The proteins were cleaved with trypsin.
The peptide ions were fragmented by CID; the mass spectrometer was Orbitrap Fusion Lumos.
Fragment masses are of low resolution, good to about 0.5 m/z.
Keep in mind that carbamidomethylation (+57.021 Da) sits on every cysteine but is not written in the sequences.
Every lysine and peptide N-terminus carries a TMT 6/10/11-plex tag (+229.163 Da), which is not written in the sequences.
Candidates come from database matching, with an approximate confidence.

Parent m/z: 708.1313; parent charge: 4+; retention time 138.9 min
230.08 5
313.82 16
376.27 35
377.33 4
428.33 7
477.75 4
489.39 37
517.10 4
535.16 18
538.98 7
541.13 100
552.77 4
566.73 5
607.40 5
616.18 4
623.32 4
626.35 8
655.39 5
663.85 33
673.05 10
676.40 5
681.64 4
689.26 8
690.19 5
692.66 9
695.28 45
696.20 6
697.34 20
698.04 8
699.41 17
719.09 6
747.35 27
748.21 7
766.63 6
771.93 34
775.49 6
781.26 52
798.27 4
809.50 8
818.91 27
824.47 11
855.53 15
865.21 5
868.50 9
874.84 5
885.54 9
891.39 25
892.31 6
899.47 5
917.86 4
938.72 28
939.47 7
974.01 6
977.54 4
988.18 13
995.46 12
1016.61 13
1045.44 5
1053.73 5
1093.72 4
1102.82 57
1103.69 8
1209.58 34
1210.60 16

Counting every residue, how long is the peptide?
Its length is 22 residues.

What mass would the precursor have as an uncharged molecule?
With 1.00728 as the proton mass, (m/z − 1.00728) × 4 = 2828.496 Da.

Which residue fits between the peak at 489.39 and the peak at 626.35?
Subtraction gives 136.96, which matches the residue mass of histidine (H) (137.06).

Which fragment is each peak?
376.27: y1 +K
489.39: y2 +I
626.35: y3 +H
313.82: y3^2+
855.53: y6 +GGD
428.33: y6^2+
477.75: y7^2+ +V
697.34: y11^2+
775.49: y12^2+ +R
541.13: y13^3+ +A
868.50: y14^2+ +D
695.28: y17^3+ +FTV
747.35: b5
995.46: b7 +FT
1209.58: b9 +VD
719.09: b11^2+ +AR
938.72: b15^2+
988.18: b16^2+ +V
1016.61: b17^2+ +G
1102.82: b19^2+ +GD
781.26: b20^3+ +H
977.54: b7-H2O
377.33: y1 13C
748.21: b5 13C
1210.60: b9 13C

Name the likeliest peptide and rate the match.
EATTDFTVDARPLTQVGGDHIK
Match confidence: 0.99